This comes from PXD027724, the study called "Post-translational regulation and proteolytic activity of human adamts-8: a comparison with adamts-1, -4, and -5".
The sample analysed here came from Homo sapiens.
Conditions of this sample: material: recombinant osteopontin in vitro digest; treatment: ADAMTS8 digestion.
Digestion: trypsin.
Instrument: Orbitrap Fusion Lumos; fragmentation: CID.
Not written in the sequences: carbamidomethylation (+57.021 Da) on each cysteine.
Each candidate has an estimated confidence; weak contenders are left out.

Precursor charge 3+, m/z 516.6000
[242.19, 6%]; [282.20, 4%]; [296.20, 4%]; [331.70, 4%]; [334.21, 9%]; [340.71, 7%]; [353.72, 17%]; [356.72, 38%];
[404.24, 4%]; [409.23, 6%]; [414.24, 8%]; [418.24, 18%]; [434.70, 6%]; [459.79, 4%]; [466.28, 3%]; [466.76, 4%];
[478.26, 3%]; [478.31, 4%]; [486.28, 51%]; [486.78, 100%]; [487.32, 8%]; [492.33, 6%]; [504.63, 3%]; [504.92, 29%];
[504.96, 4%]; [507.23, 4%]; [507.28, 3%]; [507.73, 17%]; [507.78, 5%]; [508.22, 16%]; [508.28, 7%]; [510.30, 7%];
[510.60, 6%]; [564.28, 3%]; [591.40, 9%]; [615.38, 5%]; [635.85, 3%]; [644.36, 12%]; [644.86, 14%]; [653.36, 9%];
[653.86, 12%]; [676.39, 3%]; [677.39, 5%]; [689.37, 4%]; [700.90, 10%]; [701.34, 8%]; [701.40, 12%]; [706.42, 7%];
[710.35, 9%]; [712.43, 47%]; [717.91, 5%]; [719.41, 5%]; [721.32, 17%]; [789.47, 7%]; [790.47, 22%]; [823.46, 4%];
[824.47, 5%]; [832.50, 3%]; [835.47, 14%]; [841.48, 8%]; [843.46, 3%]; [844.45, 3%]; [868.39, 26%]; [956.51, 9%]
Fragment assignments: 868.39 -> y7, 721.32 -> y6, 710.35 -> y12++, 414.24 -> b7++, 701.34 -> b12++, 340.71 -> b6++, 510.60 -> precursor-H2O+++, 434.70 -> y7++, 331.70 -> b6-H2O++, 466.28 -> b4
Assignment: KSLHTLFGDELCK
Match probability: 0.55
Also possible: none close
Observed mass: 1546.778 Da